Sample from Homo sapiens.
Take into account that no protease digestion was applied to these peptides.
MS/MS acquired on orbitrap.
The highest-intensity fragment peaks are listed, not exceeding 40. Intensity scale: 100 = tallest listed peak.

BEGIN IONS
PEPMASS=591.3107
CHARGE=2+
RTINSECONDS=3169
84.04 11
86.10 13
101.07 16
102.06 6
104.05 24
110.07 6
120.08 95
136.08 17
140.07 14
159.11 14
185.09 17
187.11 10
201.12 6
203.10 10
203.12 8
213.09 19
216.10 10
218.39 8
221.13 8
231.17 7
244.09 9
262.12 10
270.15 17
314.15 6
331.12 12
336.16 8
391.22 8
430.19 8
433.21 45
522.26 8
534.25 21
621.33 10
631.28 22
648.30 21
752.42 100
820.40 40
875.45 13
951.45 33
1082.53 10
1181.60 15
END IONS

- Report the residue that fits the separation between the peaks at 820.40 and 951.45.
  The peaks are 131.05 apart, matching methionine (M) with residue mass 131.04.

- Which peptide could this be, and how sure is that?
  VSQDPRHMVL 0.99

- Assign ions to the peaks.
  231.17: y2, 752.42: y6, 1082.53: y9, 187.11: b2, 430.19: b4, 820.40: b7, 951.45: b8, 159.11: a2, 331.12: int SQD, 391.22: int PRH, 522.26: int PRHM, 621.33: int PRHMV, 84.04: immonium Q-NH3, 86.10: immonium L/I, 101.07: immonium Q, 104.05: immonium M, 110.07: immonium H

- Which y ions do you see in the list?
  y2, y6 and y9.

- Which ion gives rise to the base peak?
  Ion: y6. m/z: 752.42. Corresponds to the last 6 residues (PRHMVL), charge 1+.